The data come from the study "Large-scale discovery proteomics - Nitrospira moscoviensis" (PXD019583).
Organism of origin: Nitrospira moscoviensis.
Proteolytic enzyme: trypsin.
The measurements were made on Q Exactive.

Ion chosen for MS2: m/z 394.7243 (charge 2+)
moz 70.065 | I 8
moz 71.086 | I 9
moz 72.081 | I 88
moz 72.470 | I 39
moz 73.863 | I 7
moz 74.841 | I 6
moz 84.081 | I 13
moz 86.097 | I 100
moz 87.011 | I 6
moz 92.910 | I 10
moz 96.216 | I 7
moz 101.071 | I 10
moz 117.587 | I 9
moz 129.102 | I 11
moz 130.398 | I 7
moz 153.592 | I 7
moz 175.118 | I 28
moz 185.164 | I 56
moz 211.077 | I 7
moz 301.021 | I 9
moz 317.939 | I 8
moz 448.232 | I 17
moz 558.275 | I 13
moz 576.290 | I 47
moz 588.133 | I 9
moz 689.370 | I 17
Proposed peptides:
1. IVQAMAR (confidence 90%)
PTMs: none
Molecular formula: C33H61N11O9S
Calculated mass: 787.4374 Da
Share of listed intensity explained: 63%
Residues the ladder does not order: I1-V2, A4-A6
Peak identities: Imm-V = 72.081 | Imm-L/I = 86.097 | Imm-Q = 101.071 | y(1) = 175.118 | a(2) = 185.164 | y(4) = 448.232 | y(5) = 576.290